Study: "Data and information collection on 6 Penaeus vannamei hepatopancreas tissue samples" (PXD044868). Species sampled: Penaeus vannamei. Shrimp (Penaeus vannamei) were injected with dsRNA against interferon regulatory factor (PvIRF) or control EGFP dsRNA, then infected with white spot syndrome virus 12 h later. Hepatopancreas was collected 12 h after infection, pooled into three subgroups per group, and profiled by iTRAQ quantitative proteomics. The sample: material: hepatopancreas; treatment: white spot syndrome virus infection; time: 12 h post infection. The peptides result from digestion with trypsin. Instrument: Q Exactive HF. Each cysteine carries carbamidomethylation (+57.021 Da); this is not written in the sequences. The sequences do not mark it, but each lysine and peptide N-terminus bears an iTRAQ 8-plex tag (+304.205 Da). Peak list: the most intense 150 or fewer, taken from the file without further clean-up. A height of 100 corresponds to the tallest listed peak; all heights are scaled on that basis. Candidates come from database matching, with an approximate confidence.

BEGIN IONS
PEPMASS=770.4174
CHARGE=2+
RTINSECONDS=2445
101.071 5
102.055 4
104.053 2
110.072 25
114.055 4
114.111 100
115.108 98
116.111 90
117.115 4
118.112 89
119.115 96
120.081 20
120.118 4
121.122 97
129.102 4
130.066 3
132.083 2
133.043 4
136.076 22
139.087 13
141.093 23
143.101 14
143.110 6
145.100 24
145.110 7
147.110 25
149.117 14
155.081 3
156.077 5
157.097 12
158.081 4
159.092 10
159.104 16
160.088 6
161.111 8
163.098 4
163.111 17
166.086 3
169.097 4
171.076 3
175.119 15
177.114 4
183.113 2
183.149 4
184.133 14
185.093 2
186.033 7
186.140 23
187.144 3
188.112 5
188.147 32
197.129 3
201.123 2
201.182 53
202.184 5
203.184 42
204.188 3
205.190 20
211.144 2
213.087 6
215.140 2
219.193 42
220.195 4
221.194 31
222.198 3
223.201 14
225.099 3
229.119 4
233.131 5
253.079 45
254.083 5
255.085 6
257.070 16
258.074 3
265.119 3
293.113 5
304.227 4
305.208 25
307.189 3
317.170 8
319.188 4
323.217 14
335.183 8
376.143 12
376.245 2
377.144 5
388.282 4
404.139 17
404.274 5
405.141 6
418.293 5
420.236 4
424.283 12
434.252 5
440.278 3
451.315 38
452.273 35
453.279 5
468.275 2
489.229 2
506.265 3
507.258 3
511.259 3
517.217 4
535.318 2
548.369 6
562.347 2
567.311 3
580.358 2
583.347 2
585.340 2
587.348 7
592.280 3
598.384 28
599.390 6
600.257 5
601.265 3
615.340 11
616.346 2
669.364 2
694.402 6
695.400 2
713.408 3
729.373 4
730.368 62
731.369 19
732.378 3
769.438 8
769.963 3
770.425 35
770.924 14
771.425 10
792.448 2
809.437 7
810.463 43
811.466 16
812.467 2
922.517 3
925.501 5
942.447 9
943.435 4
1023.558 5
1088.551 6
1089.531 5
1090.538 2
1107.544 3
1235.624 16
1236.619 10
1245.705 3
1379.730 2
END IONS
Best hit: FYDPDFK
Estimated probability: 0.99
Formula: C60[13C]14H106N14[15N]2O19
Calculated monoisotopic mass: 1538.8231 Da
Precursor error: -1.8 ppm
Intensity explained: 44%
Backbone bonds with an ion: 6 of 6
Source protein: Putative RB13-6 antigen (C7M84_005988, A0A423TG70)
Location: 91-97
Taxon: Penaeus vannamei
Ion assignments: 114.111 (tag reporter) | 115.108 (tag reporter) | 116.111 (tag reporter) | 117.115 (tag reporter) | 118.112 (tag reporter) | 119.115 (tag reporter) | 120.118 (tag reporter) | 121.122 (tag reporter) | 136.076 (immonium Y) | 424.283 (a1) | 451.315 (y1) | 587.348 (a2) | 598.384 (y2) | 599.390 (y2 M+1) | 615.340 (b2) | 616.346 (b2 M+1) | 695.400 (y3-H2O) | 713.408 (y3) | 730.368 (b3) | 731.369 (b3 M+1) | 732.378 (b3 M+2) | 792.448 (y4-H2O) | 810.463 (y4) | 811.466 (y4 M+1) | 812.467 (y4 M+2) | 942.447 (b5) | 1088.551 (y6)